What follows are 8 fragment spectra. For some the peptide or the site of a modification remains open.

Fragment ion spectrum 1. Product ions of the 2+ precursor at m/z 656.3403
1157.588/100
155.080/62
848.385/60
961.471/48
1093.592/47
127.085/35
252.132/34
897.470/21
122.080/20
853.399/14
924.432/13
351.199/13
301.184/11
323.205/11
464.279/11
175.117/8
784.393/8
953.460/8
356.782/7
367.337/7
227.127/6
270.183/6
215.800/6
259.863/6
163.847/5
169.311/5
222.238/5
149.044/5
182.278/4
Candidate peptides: {"GPPVISNQM[+15.9949]AGPK": "90%"}
Modifications: oxidation on M9
Matched intensity: 79%
Fragment matches: 301.18 -> y3; 848.39 -> y8; 961.47 -> y9; 1157.59 -> y11; 155.08 -> b2; 252.13 -> b3; 351.20 -> b4; 464.28 -> b5; 784.39 -> y8-CH4SO; 897.47 -> y9-CH4SO; 1093.59 -> y11-CH4SO; 127.09 -> a2; 323.21 -> a4

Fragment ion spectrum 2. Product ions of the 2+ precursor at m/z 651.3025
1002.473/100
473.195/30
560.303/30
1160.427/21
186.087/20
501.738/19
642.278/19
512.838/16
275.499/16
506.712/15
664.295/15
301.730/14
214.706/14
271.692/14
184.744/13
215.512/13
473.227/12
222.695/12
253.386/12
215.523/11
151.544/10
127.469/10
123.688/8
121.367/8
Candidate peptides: {"GQNPTDEPQTSK": "90%"}
Modifications: none
Matched intensity: 37%
Fragment matches: 560.30 -> y5; 1002.47 -> y9; 501.74 -> y9²⁺; 186.09 -> b2

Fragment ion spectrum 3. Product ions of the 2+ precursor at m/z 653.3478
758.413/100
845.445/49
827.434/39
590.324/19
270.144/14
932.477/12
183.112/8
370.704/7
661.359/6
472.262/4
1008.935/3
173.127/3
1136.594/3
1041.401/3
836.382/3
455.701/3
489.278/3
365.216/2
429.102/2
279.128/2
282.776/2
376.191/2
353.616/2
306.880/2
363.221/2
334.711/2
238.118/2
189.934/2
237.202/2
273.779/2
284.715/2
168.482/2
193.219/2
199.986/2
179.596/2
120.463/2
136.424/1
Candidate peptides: no reliable match

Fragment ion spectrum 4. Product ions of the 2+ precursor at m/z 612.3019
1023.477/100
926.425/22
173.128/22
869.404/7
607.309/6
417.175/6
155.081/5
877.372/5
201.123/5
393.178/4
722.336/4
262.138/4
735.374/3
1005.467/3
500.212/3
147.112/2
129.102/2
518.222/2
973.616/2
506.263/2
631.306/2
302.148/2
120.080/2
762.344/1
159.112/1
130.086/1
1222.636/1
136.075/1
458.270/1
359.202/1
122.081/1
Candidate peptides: {"TVPGFDTIMDK": "99%"}
Modifications: none
Matched intensity: 90%
Fragment matches: 147.11 -> y1; 262.14 -> y2; 393.18 -> y3; 506.26 -> y4; 607.31 -> y5; 722.34 -> y6; 869.40 -> y7; 926.43 -> y8; 1023.48 -> y9; 201.12 -> b2; 129.10 -> y1-H2O; 130.09 -> y1-NH3; 1005.47 -> y9-H2O; 173.13 -> a2; 155.08 -> internal-PG; 302.15 -> internal-PGF; 417.18 -> internal-PGFD; 518.22 -> internal-PGFDT; 631.31 -> internal-PGFDTI; 120.08 -> imm(F)

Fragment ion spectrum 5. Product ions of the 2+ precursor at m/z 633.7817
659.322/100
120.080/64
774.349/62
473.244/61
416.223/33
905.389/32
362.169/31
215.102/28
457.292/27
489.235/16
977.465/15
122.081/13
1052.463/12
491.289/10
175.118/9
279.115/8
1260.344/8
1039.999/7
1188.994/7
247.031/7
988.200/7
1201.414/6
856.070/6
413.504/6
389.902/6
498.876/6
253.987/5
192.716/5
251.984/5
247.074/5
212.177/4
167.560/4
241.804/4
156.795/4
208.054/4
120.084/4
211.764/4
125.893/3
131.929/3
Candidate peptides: {"VDFMDWGPGSR": "99%"}
Modifications: none
Matched intensity: 69%
Fragment matches: 175.12 -> y1; 416.22 -> y4; 473.24 -> y5; 659.32 -> y6; 774.35 -> y7; 905.39 -> y8; 1052.46 -> y9; 215.10 -> b2; 362.17 -> b3; 247.07 -> internal-MD; 279.12 -> internal-FM; 120.08 -> imm(F)

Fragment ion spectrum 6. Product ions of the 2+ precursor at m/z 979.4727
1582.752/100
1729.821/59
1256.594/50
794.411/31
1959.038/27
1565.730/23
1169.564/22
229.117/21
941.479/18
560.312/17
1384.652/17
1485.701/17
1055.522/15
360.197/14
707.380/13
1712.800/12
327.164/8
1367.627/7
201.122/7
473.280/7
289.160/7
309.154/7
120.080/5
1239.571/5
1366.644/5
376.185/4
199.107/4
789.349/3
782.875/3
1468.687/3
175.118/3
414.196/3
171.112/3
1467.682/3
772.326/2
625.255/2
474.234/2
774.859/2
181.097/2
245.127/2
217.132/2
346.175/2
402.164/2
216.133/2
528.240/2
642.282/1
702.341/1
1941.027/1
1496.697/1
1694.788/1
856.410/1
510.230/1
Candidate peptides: {"VEFPTQSNNFSFSLANR": "99%"}
Modifications: none
Matched intensity: 92%
Fragment matches: 175.12 -> y1; 289.16 -> y2; 360.20 -> y3; 473.28 -> y4; 560.31 -> y5; 707.38 -> y6; 794.41 -> y7; 941.48 -> y8; 1055.52 -> y9; 1169.56 -> y10; 1256.59 -> y11; 1384.65 -> y12; 1485.70 -> y13; 1582.75 -> y14; 1729.82 -> y15; 229.12 -> b2; 376.19 -> b3; 702.34 -> b6; 1239.57 -> y11-NH3; 1366.64 -> y12-H2O; 1367.63 -> y12-NH3; 1467.68 -> y13-H2O; 1565.73 -> y14-NH3; 782.88 -> y14-H2O²⁺; 1712.80 -> y15-NH3; 856.41 -> y15-H2O²⁺; 201.12 -> a2; 171.11 -> internal-PT-CO; 181.10 -> internal-PT-H2O; 199.11 -> internal-PT; 217.13 -> internal-FP-CO; 245.13 -> internal-FP; 309.15 -> internal-PTQ-H2O; 327.16 -> internal-PTQ; 346.18 -> internal-FPT; 414.20 -> internal-PTQS; 474.23 -> internal-FPTQ; 528.24 -> internal-PTQSN; 642.28 -> internal-PTQSNN; 120.08 -> imm(F); 1468.69 -> y13-H2O M+1

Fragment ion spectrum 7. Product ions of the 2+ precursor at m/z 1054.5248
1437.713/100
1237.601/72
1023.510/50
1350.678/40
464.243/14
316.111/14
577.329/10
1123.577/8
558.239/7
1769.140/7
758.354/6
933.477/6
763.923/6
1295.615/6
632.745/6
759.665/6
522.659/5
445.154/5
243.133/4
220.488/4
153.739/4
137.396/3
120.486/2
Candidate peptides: {"IEGEELSLDVSEMVITSTR": "90%"}
Modifications: none
Matched intensity: 83%
Species: Arabidopsis thaliana
Fragment matches: 464.24 -> y4; 577.33 -> y5; 1023.51 -> y9; 1237.60 -> y11; 1350.68 -> y12; 1437.71 -> y13; 243.13 -> b2; 558.24 -> b5; 758.35 -> b7; 316.11 -> internal-EGE; 445.15 -> internal-EGEE

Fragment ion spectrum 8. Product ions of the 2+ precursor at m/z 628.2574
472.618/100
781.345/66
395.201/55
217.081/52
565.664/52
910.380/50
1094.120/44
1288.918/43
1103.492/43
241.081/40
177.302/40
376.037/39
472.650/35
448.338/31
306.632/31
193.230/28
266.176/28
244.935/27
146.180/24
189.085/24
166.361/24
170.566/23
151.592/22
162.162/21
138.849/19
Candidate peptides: {"SEEEQEEGYR": "90%"}
Modifications: none
Matched intensity: 26%
Species: Arabidopsis thaliana
Fragment matches: 395.20 -> y3; 781.35 -> y6; 910.38 -> y7; 217.08 -> b2; 189.09 -> a2

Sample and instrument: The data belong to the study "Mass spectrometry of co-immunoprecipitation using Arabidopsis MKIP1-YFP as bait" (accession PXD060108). The origin of the sample is Arabidopsis thaliana. Co-immunoprecipitation with anti-YFP beads coupled to shotgun proteomics was used to identify proteins bound to the plastid protein MKIP1 in Arabidopsis lines expressing MKIP1-YFP, with untransformed wild-type (Col-0) plants as controls. Three independent experiments with multiple replicate plants were analysed separately. Soluble leaf proteins immunoprecipitated with anti-YFP µMACS beads; TCA precipitation, microwave trypsin digestion, optional Phoenix cleanup; nanoAcquity C18 90-min gradient, Q Exactive DDA top12 HCD; MaxQuant. Digested with trypsin. Note that the instrument was Q Exactive. Where isotope peaks gave a fragment's charge, it was converted to its singly charged m/z.